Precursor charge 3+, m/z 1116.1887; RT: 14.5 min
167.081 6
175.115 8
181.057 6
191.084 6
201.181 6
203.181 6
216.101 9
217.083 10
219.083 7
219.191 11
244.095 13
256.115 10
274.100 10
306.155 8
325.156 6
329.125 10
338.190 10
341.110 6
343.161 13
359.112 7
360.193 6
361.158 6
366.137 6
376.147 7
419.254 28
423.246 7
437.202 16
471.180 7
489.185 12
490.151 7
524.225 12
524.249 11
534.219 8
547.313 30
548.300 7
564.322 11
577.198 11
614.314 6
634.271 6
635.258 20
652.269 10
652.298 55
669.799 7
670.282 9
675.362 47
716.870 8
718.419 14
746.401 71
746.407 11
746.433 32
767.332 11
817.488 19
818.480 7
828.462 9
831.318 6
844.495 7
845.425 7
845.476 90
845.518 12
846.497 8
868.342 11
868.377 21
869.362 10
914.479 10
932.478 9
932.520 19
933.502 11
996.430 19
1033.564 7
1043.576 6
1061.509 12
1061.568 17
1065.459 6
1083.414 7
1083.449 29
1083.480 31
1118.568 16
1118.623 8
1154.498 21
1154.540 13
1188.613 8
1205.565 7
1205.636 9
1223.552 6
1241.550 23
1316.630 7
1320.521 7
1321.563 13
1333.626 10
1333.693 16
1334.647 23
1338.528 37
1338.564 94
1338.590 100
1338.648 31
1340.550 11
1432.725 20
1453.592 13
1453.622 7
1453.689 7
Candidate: [+304.2054]-NQQAVSEGSQVSMQDDPSASQTDQSMMR, probability 99%
Modified residues: an iTRAQ 8-plex tag on the N-terminus; Chemical formula: C124[13C]7H216N41[15N]O54S3; Mass error: +18.8 ppm; Backbone bonds with an ion: 21 of 27; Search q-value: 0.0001; Protein's organism: Arachis hypogaea; Observed mass: 3345.544 Da; Order not shown by the fragments: S9-V11, S12-D15, M27-R28
Fragment annotation: 217.083 (int. SE), 244.095 (int. QD), 306.155 (y2), 343.161 (int. PSAS), 419.254 (b1), 437.202 (y3), 524.225 (y4), 547.313 (b2), 634.271 (y5-H2O), 635.258 (y5-NH3), 652.298 (y5), 669.799 (y12^2), 675.362 (b3), 718.419 (a4), 746.407 (b4), 767.332 (y6), 817.488 (a5), 828.462 (b5-NH3), 845.476 (b5), 868.377 (y7), 932.520 (b6), 996.430 (y8), 1033.564 (a7), 1061.568 (b7), 1065.459 (y9-H2O), 1083.449 (y9), 1118.568 (b8), 1154.498 (y10), 1241.550 (y11), 1316.630 (b10-NH3), 1321.563 (y12-NH3), 1338.590 (y12), 1432.725 (b11), 1453.592 (y13)

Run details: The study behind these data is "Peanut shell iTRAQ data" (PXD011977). The material is from Arachis hypogaea. Recorded for this sample: run type: fraction series; material: shell; extract: high-pH reversed-phase peptide fraction; itraq channels: mixed treatment conditions. The proteins underwent trypsin digestion. Mass spectrometer: TripleTOF 5600.